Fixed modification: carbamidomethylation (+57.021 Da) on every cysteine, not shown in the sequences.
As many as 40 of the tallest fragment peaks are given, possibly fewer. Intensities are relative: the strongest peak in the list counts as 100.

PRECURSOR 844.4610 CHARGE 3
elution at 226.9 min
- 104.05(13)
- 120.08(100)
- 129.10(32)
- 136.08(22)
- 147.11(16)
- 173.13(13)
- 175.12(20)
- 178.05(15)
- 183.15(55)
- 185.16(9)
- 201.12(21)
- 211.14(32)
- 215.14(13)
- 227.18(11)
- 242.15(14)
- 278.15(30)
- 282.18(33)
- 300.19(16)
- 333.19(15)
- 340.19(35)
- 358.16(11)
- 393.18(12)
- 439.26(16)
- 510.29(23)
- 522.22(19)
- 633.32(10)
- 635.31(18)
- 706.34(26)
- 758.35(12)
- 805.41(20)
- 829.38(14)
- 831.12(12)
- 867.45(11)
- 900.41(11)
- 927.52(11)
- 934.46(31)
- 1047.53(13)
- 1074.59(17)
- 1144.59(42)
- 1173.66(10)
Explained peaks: y1 = 147.11 | y2 = 278.15 | y3 = 393.18 | y4 = 522.22 | y5 = 635.31 | y6 = 706.34 | y7 = 805.41 | y8 = 934.46 | y10 = 1144.59 | b2 = 201.12 | b3 = 300.19 | b8 = 927.52 | b9 = 1074.59 | b10 = 1173.66 | y1-H2O = 129.10 | b3-H2O = 282.18 | a2 = 173.13 | internal PI-CO = 183.15 | internal PI = 211.14 | internal LT = 215.14 | internal IQ = 242.15 | internal PIE = 340.19 | internal IED = 358.16 | internal PIEV = 439.26 | internal PIEVA = 510.29 | immonium M = 104.05 | immonium F = 120.08
Candidate: ISVIQKEEFVLTPIEVAIEDMK
Conf.: very high, 99%
Mods: none
Formula: C115H191N25O36S
Explained intensity: 79%
Precursor neutral mass: 2530.361 Da

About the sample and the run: The sample comes from Homo sapiens. Experimental condition: material: peripheral blood mononuclear cells; treatment: inflammatory stimulation plus dexamethasone; extract: nuclear proteins; method: Q Exactive LC-MS/MS. The protein sample was treated with trypsin for digestion. Note that fragmentation was by HCD.